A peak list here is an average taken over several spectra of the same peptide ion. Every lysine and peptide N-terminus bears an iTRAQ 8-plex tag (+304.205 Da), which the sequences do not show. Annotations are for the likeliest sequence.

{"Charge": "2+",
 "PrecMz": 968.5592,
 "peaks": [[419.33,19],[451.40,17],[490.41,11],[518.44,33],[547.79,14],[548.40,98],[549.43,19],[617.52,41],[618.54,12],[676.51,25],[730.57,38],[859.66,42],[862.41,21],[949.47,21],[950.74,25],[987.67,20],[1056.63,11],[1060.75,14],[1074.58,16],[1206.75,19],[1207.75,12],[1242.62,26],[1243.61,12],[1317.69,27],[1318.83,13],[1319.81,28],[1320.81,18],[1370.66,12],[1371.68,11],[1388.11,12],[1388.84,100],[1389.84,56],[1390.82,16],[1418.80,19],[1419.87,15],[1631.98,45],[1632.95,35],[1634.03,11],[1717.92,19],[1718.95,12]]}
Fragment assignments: y(1) = 451.40, y(2) = 548.40, y(4) = 676.51, y(6) = 949.47, y(8) = 1206.75, y(9) = 1319.81, y(10) = 1418.80, b(1) = 419.33, b(2) = 518.44, b(3) = 617.52, b(4) = 730.57, b(5) = 859.66, b(6) = 987.67, b(7) = 1074.58, b(9) = 1317.69, b(10) = 1388.84, y(7)-NH3 = 1060.75, b(7)-H2O = 1056.63, a(2) = 490.41, y(2) isotope = 549.43, b(3) isotope = 618.54, y(8) isotope = 1207.75, b(9) isotope = 1318.83, y(9) isotope = 1320.81, b(10) isotope = 1389.84, y(10) isotope = 1419.87
Interpretation: NVVIEQSWGAPK [0.99]
Chemical formula: C74[13C]14H142N22[15N]2O24; Theoretical neutral mass: 1935.1039 Da; Explained intensity: 73%; From protein: Chaperonin CPN60, mitochondrial (CPN60, P29197); Order taken from the database: none

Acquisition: The specimen is from Arabidopsis thaliana. MS/MS fragmentation: CID. Fragment m/z values are accurate only to about 0.5.